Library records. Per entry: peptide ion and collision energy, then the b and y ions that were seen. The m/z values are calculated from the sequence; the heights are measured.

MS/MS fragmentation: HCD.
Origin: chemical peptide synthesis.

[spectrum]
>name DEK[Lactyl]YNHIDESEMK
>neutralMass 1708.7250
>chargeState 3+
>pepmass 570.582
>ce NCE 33
Mass	int	assignment
147.113	883	y1
245.077	463	b2
278.153	1000	y2
407.196	48	y3
430.183	81	b6++
445.193	391	b3
494.228	294	y4
494.724	551	y8++
551.745	436	y9++
623.271	255	y5
633.277	476	y10++
733.335	847	y11++
738.297	854	y6
851.382	553	y7
859.358	99	b6
972.442	86	b7
988.440	298	y8
1102.483	188	y9
1265.547	51	y10

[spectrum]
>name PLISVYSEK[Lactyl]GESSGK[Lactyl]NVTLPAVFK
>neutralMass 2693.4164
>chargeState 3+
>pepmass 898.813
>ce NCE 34
Mass	int	assignment
147.113	108	y1
197.128	19	y3++
211.144	347	b2
294.181	344	y2
324.228	151	b3
393.250	267	y3
411.260	139	b4
464.287	79	y4
510.329	93	b5
561.340	1000	y5
673.392	116	b6
674.424	210	y6
760.424	33	b7
775.471	548	y7
874.540	226	y8
889.467	82	b8
988.583	322	y9
1089.583	94	b9
1146.604	48	b10
1188.699	48	y10
1245.720	72	y11
1275.647	62	b11
1332.752	52	y12
1362.679	31	b12
1419.784	38	y13
1506.732	39	b14
1605.848	37	y15

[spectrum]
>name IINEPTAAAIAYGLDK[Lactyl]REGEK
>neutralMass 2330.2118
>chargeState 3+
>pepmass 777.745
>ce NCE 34
Mass	int	assignment
147.113	135	y1
167.092	30	y3++
227.175	513	b2
276.155	13	y2
333.177	136	y3
341.218	415	b3
462.219	42	y4
470.261	60	b4
552.288	24	y9++
618.321	66	y5
633.820	67	y10++
669.338	98	y11++
725.880	69	y12++
761.399	197	y13++
796.918	163	y14++
818.437	566	y6
832.436	175	y15++
882.960	155	y16++
931.486	988	y17++
933.464	147	y7
935.507	202	b17++
996.008	94	y18++
1046.548	108	y8
1053.029	203	y19++
1103.569	652	y9
1109.571	31	y20++
1266.632	653	y10
1337.670	1000	y11
1450.754	435	y12
1521.791	324	y13
1592.828	159	y14
1663.865	67	y15
1764.913	38	y16
1861.965	62	y17

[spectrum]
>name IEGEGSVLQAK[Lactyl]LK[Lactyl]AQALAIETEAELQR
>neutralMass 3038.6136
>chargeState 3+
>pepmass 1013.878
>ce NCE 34
Mass	int	assignment
175.119	209	y1
243.134	179	b2
300.155	81	b3
303.178	111	y2
416.262	229	y3
429.198	60	b4
486.219	22	b5
545.304	203	y4
573.251	25	b6
616.341	370	y5
672.320	149	b7
745.384	238	y6
749.412	52	b13++
784.930	17	b14++
785.404	81	b8
846.432	594	y7
884.478	140	b16++
913.463	129	b9
975.474	875	y8
984.500	120	b10
1088.558	858	y9
1159.595	1000	y10
1184.616	185	b11
1272.679	486	y11
1297.700	178	b12
1343.717	358	y12
1471.775	152	y13
1497.816	52	b13
1542.812	204	y14
1568.853	39	b14
1742.928	34	y15
1856.012	13	y16